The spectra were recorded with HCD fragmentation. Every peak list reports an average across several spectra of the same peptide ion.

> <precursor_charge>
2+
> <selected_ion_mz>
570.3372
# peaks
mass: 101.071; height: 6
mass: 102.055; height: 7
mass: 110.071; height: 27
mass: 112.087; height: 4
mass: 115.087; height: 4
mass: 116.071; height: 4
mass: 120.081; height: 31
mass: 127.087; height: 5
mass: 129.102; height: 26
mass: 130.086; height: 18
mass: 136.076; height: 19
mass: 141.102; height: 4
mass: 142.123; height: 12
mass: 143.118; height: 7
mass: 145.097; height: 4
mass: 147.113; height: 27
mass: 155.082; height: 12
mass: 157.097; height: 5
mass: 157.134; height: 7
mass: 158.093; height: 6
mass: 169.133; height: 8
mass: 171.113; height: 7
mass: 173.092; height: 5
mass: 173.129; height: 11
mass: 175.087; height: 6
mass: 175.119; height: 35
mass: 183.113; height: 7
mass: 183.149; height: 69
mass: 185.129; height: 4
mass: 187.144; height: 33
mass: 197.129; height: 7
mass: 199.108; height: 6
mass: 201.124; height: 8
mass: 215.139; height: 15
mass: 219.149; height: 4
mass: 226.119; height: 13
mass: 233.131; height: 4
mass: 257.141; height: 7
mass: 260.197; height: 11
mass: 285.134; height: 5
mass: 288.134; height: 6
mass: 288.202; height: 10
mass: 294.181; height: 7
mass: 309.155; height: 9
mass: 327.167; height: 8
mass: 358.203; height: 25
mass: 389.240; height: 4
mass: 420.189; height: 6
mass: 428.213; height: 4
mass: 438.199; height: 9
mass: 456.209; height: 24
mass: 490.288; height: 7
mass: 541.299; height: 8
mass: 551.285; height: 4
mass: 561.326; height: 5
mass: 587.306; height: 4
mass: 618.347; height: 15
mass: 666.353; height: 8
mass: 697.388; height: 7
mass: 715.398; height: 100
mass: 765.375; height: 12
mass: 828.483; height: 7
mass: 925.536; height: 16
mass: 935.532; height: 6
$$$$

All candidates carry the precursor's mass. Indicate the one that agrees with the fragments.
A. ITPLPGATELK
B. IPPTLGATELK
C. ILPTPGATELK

Option A, ITPLPGATELK.

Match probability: 99%
Matched peaks:
  147.113 y(1)
  260.197 y(2)
  389.240 y(3)
  490.288 y(4)
  561.326 y(5)
  618.347 y(6)
  715.398 y(7)
  358.203 y(7)++
  828.483 y(8)
  925.536 y(9)
  215.139 b(2)
  129.102 y(1)-H2O
  130.086 y(1)-NH3
  697.388 y(7)-H2O
  197.129 b(2)-H2O
  294.181 b(3)-H2O
  187.144 a(2)
  226.119 int PGA
  327.167 int PGAT
  456.209 int PGATE
  102.055 immonium E